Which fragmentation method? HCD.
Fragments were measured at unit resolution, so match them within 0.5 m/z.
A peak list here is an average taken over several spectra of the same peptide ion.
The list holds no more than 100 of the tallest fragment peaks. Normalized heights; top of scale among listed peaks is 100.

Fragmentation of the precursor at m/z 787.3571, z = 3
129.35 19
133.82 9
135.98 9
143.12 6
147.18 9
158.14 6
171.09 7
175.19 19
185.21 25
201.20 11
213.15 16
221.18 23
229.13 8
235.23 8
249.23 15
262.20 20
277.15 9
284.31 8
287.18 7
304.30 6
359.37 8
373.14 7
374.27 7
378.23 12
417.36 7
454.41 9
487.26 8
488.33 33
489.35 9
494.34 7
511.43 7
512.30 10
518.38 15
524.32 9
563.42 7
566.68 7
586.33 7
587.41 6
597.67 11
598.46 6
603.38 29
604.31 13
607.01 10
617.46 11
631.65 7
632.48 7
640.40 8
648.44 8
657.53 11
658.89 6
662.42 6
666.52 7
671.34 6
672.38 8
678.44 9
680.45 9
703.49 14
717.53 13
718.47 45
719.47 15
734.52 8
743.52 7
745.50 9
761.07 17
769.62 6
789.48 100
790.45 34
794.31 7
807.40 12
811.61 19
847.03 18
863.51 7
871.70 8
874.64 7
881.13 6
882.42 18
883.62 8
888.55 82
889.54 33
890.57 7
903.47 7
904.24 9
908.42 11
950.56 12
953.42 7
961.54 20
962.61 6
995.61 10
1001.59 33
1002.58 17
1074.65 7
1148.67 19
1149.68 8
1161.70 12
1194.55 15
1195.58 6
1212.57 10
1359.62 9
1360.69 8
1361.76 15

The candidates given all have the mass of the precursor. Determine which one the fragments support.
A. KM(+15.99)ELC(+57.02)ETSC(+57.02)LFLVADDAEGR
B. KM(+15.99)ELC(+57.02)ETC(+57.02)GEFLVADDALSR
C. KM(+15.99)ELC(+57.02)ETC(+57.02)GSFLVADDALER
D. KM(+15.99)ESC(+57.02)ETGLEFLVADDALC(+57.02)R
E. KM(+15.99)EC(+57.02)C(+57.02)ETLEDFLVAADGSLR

Pick C, KM(+15.99)ELC(+57.02)ETC(+57.02)GSFLVADDALER.

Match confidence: very strong, 99%
Peak annotations:
- y1-NH3, 158.14
- y1, 175.19
- y2-NH3, 287.18
- y2, 304.30
- y3, 417.36
- y4, 488.33
- y4 isotope, 489.35
- b4, 518.38
- b9++, 563.42
- y5-NH3, 586.33
- y5, 603.38
- y5 isotope, 604.31
- b10++, 607.01
- b11-H2O++, 671.34
- b5, 678.44
- b11++, 680.45
- y6, 718.47
- y6 isotope, 719.47
- y7, 789.48
- y7 isotope, 790.45
- b6, 807.40
- y8, 888.55
- y8 isotope, 889.54
- b7, 908.42
- y9, 1001.59
- y9 isotope, 1002.58
- y10, 1148.67
- y10 isotope, 1149.68
- b10-H2O, 1194.55
- b10-H2O isotope, 1195.58
- b10, 1212.57
- b11, 1359.62
- b11 isotope, 1360.69